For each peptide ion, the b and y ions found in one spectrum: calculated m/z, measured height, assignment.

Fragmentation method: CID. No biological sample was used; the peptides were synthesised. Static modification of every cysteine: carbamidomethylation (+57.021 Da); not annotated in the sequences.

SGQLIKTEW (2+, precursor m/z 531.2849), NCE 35
#1 205.10:40 y1
#2 273.12:27 b3
#3 334.14:3 y2
#4 338.69:1 y5^2+
#5 386.20:36 b4
#6 429.24:7 b8^2+
#7 435.19:10 y3
#8 459.26:18 y7^2+
#9 487.77:6 y8^2+
#10 499.29:47 b5
#11 563.28:73 y4
#12 627.38:4 b6
#13 676.37:69 y5
#14 728.43:9 b7
#15 789.45:49 y6
#16 857.47:100 b8
#17 917.51:1 y7

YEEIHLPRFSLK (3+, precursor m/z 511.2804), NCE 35
#1 247.65:1 y4^2+
#2 293.11:15 b2
#3 374.23:5 y6^2+
#4 422.16:6 b3
#5 430.77:6 y7^2+
#6 494.30:2 y4
#7 499.30:36 y8^2+
#8 555.84:20 y9^2+
#9 620.36:100 y10^2+
#10 636.82:5 b10^2+
#11 672.30:3 b5
#12 684.89:44 y11^2+
#13 693.36:14 b11^2+
#14 747.45:7 y6
#15 785.38:2 b6
#16 860.54:2 y7

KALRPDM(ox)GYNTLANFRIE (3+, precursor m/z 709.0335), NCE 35
#1 261.14:3 y2
#2 283.69:1 b5^2+
#3 341.21:7 b6^2+
#4 375.20:2 y6^2+
#5 414.72:3 b7^2+
#6 417.25:8 y3
#7 431.74:2 y7^2+
#8 443.23:2 b8^2+
#9 469.32:8 b4
#10 482.27:3 y8^2+
#11 524.77:15 b9^2+
#12 539.29:4 y9^2+
#13 564.31:17 y4
#14 566.38:2 b5
#15 581.79:20 b10^2+
#16 620.82:3 y10^2+
#17 632.31:35 b11^2+
#18 649.33:5 y11^2+
#19 678.36:50 y5
#20 681.40:43 b6
#21 688.85:91 b12^2+
#22 722.85:3 y12^2+
#23 724.37:22 b13^2+
#24 749.39:100 y6
#25 780.36:2 y13^2+
#26 781.39:14 b14^2+
#27 828.44:7 b7
#28 854.93:4 b15^2+
#29 862.48:33 y7
#30 885.46:3 b8
#31 906.94:4 y15^2+
#32 932.98:9 b16^2+
#33 963.53:30 y8
#34 989.52:22 b17^2+
#35 999.00:27 y17^2+
#36 1048.52:7 b9
#37 1077.57:12 y9
#38 1162.57:3 b10
#39 1444.69:2 y12

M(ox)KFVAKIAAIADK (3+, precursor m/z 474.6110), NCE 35
#1 147.11:4 y1
#2 212.11:6 b3^2+
#3 259.15:1 y5^2+
#4 262.14:5 y2
#5 276.14:8 b2
#6 297.16:2 b5^2+
#7 333.18:13 y3
#8 351.21:17 y7^2+
#9 361.21:10 b6^2+
#10 415.26:8 y8^2+
#11 417.75:52 b7^2+
#12 423.21:7 b3
#13 446.26:18 y4
#14 450.78:5 y9^2+
#15 453.27:56 b8^2+
#16 488.79:4 b9^2+
#17 500.31:13 y10^2+
#18 517.30:55 y5
#19 522.27:13 b4
#20 545.33:9 b10^2+
#21 573.85:33 y11^2+
#22 580.85:5 b11^2+
#23 588.34:100 y6
#24 593.31:30 b5
#25 638.36:25 b12^2+
#26 701.42:44 y7
#27 721.41:29 b6
#28 829.51:2 y8
#29 834.49:2 b7
#30 900.55:2 y9
#31 905.53:1 b8

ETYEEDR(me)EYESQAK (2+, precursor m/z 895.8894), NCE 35
#1 346.21:3 y3
#2 394.16:2 b3
#3 433.24:66 y4
#4 469.20:1 b7^2+
#5 512.76:29 y8^2+
#6 523.20:4 b4
#7 533.72:1 b8^2+
#8 562.28:18 y5
#9 570.27:11 y9^2+
#10 615.25:2 b9^2+
#11 634.79:22 y10^2+
#12 652.25:3 b5
#13 679.77:7 b10^2+
#14 699.31:6 y11^2+
#15 723.29:6 b11^2+
#16 725.35:32 y6
#17 767.27:13 b6
#18 780.84:30 y12^2+
#19 787.32:5 b12^2+
#20 822.84:17 b13^2+
#21 831.37:66 y13^2+
#22 854.39:16 y7
#23 937.39:9 b7
#24 1024.51:80 y8
#25 1066.43:27 b8
#26 1139.53:22 y9
#27 1229.50:36 b9
#28 1268.58:8 y10
#29 1358.54:100 b10
#30 1397.62:5 y11
#31 1445.57:26 b11
#32 1560.68:1 y12
#33 1573.63:41 b12
#34 1644.67:45 b13

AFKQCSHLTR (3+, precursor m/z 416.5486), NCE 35
#1 175.12:2 y1
#2 219.11:5 b2
#3 263.66:3 y4^2+
#4 276.17:8 y2
#5 307.17:2 y5^2+
#6 347.21:1 b3
#7 387.19:9 y6^2+
#8 389.25:15 y3
#9 430.20:2 b7^2+
#10 451.22:11 y7^2+
#11 475.27:1 b4
#12 486.74:2 b8^2+
#13 515.27:100 y8^2+
#14 526.31:5 y4
#15 588.80:11 y9^2+
#16 613.34:3 y5
#17 773.37:3 y6
#18 901.43:3 y7

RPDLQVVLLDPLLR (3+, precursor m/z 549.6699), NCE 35
#1 175.12:3 y1
#2 185.10:1 b3^2+
#3 249.67:7 y4^2+
#4 288.20:4 y2
#5 305.67:1 b5^2+
#6 355.20:12 b6^2+
#7 363.73:4 y6^2+
#8 401.29:3 y3
#9 404.74:73 b7^2+
#10 420.27:13 y7^2+
#11 461.28:95 b8^2+
#12 469.81:14 y8^2+
#13 482.27:3 b4
#14 498.34:56 y4
#15 517.82:100 b9^2+
#16 575.33:73 b10^2+
#17 583.37:1 y10^2+
#18 610.33:7 b5
#19 613.37:87 y5
#20 623.86:3 b11^2+
#21 680.40:7 b12^2+
#22 697.42:1 y12^2+
#23 709.40:26 b6
#24 726.45:67 y6
#25 736.95:15 b13^2+
#26 808.47:27 b7
#27 839.53:32 y7
#28 921.55:16 b8
#29 938.60:4 y8
#30 1149.66:2 b10

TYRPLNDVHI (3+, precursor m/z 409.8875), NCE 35
#1 132.10:2 y1
#2 211.11:3 b3^2+
#3 265.12:11 b2
#4 269.16:4 y2
#5 299.15:2 y5^2+
#6 316.18:6 b5^2+
#7 368.23:19 y3
#8 373.20:9 b6^2+
#9 404.22:2 y7^2+
#10 421.22:4 b3
#11 430.72:8 b7^2+
#12 480.25:2 b8^2+
#13 482.27:100 y8^2+
#14 483.26:57 y4
#15 548.78:11 b9^2+
#16 563.80:88 y9^2+
#17 597.30:15 y5
#18 631.36:4 b5

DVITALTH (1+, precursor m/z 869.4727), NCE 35
#1 257.12:13 y2
#2 328.19:5 b3
#3 370.21:27 y3
#4 429.23:14 b4
#5 441.25:23 y4
#6 500.27:58 b5
#7 542.29:41 y5
#8 613.36:77 b6
#9 655.38:28 y6
#10 714.40:100 b7
#11 754.45:22 y7

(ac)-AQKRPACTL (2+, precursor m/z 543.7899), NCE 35
#1 233.15:12 y2
#2 242.11:15 b2
#3 347.70:4 b6^2+
#4 359.19:9 y6^2+
#5 370.21:2 b3
#6 393.18:10 y3
#7 423.24:19 y7^2+
#8 427.72:19 b7^2+
#9 464.22:23 y4
#10 478.24:49 b8^2+
#11 487.27:100 y8^2+
#12 526.31:92 b4
#13 561.27:46 y5
#14 623.36:3 b5
#15 694.40:19 b6
#16 717.37:57 y6
#17 845.47:23 y7
#18 854.43:7 b7
#19 955.48:2 b8
#20 973.52:4 y8

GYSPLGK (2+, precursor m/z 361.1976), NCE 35
#1 147.11:2 y1
#2 204.13:3 y2
#3 221.09:71 b2
#4 251.16:2 y5^2+
#5 308.12:13 b3
#6 317.22:2 y3
#7 332.69:2 y6^2+
#8 414.27:19 y4
#9 501.30:100 y5
#10 518.26:2 b5

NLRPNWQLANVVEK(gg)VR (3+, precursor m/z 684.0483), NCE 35
#1 274.19:5 y2
#2 372.72:4 y5^2+
#3 384.24:10 b3
#4 391.21:3 b6^2+
#5 422.26:3 y6^2+
#6 455.24:16 b7^2+
#7 479.28:6 y7^2+
#8 481.29:2 b4
#9 511.78:26 b8^2+
#10 514.80:6 y8^2+
#11 516.33:17 y3
#12 547.30:28 b9^2+
#13 571.34:7 y9^2+
#14 595.33:16 b5
#15 604.32:37 b10^2+
#16 635.37:5 y10^2+
#17 645.37:63 y4
#18 653.85:100 b11^2+
#19 703.39:10 b12^2+
#20 744.44:97 y5
#21 767.91:8 b13^2+
#22 781.41:5 b6
#23 785.43:2 y12^2+
#24 833.95:5 y13^2+
#25 843.50:16 y6
#26 888.98:10 b14^2+
#27 909.47:16 b7
#28 912.01:6 y14^2+
#29 938.51:27 b15^2+
#30 957.55:30 y7
#31 1022.55:7 b8
#32 1028.58:11 y8
#33 1093.59:10 b9
#34 1141.67:4 y9
#35 1207.63:3 b10
#36 1306.70:3 b11
#37 1405.77:2 b12
#38 1534.81:1 b13

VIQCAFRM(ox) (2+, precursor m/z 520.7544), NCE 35
#1 166.05:5 y1
#2 213.16:16 b2
#3 270.63:2 y4^2+
#4 322.15:29 y2
#5 341.22:17 b3
#6 414.68:100 y6^2+
#7 438.23:5 b7^2+
#8 469.22:32 y3
#9 471.22:11 y7^2+
#10 501.25:7 b4
#11 540.26:21 y4
#12 572.29:11 b5
#13 700.29:54 y5
#14 719.35:12 b6
#15 828.35:52 y6
#16 875.46:19 b7